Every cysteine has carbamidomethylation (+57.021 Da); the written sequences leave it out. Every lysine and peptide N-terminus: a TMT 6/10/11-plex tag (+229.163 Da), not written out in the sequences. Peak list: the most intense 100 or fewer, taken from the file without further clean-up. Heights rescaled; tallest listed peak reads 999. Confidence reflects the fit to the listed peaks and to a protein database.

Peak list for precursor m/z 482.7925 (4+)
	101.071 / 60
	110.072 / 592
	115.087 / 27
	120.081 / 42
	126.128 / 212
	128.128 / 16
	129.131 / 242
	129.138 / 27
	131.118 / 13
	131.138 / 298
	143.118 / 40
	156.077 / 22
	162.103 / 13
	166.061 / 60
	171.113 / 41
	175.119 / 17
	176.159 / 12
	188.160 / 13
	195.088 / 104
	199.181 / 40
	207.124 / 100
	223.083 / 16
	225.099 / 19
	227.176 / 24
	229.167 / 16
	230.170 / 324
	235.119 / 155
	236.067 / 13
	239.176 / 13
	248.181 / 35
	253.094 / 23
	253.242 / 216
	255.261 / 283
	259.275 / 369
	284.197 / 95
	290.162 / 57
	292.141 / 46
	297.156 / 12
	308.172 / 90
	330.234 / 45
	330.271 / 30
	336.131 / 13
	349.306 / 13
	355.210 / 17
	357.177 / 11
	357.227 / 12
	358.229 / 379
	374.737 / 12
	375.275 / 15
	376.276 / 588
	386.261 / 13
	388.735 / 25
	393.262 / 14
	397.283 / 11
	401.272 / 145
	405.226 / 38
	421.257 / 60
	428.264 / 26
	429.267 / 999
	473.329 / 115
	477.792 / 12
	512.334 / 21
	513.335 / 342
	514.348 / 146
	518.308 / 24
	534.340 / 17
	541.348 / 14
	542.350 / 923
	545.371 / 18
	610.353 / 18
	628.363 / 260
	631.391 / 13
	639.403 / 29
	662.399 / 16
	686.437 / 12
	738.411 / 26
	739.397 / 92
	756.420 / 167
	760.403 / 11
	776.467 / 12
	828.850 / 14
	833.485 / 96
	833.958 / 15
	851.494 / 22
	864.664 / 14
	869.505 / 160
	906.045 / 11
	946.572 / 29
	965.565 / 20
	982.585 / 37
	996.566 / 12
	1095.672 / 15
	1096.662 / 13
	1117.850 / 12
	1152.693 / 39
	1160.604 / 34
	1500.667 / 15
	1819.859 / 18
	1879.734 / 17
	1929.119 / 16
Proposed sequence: QALPHGLILQDHK
Confidence: almost certain, 99%
Elemental formula: C82[13C]8H148N22[15N]2O22; Theoretical neutral mass: 1927.1409 Da; Precursor error: -0.0 ppm; Backbone bonds with an ion: 12 of 12; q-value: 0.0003; Protein match: Protein kinase domain-containing protein (MGAL_10B041998, A0A8B6DPF9); Residues: 345-357; Species: Mytilus galloprovincialis; Neutral mass: 1927.141 Da; Order taken from the database: none
Explained peaks:
* 101.071 = imm Q
* 110.072 = imm H
* 126.128 = tag reporter
* 128.128 = tag reporter
* 129.131 = tag reporter
* 129.138 = tag reporter
* 131.138 = tag reporter
* 143.118 = int(GL-CO)
* 171.113 = int(GL)
* 195.088 = int(HG)
* 199.181 = int(LI-CO)
* 207.124 = int(PH-CO)
* 225.099 = int(DH-CO)
* 227.176 = int(LI)
* 230.170 = whole tag
* 235.119 = int(PH)
* 253.094 = int(DH)
* 284.197 = int(GLI)
* 292.141 = int(PHG)
* 308.172 = int(HGL)
* 330.234 = a1+
* 357.177 = int(LQD)
* 358.229 = b1+
* 376.276 = y1+
* 388.735 = b5++
* 397.283 = int(GLIL)
* 401.272 = a2+
* 405.226 = int(LPHG)
* 421.257 = int(HGLI)
* 429.267 = b2+
* 513.335 = y2+
* 518.308 = int(PHGLI)
* 542.350 = b3+
* 610.353 = y3-H2O+
* 628.363 = y3+
* 631.391 = int(PHGLIL)
* 639.403 = b4+
* 738.411 = y4-H2O+
* 739.397 = y4-NH3+
* 756.420 = y4+
* 776.467 = b5+
* 833.485 = b6+
* 851.494 = y5-H2O+
* 869.505 = y5+
* 946.572 = b7+
* 965.565 = y6-NH3+
* 982.585 = y6+
* 1095.672 = y7+
* 1152.693 = y8+

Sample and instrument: Species sampled: Mytilus galloprovincialis. Sample details: run type: fraction series; material: gills; mixed conditions: control, solvent control (acetone) and TDCPP 10 µg/L at 7 and 28 days; extract: high pH reversed-phase peptide fraction; fraction: fraction 6. Digestion enzyme: trypsin. Spectra from LTQ Orbitrap Elite.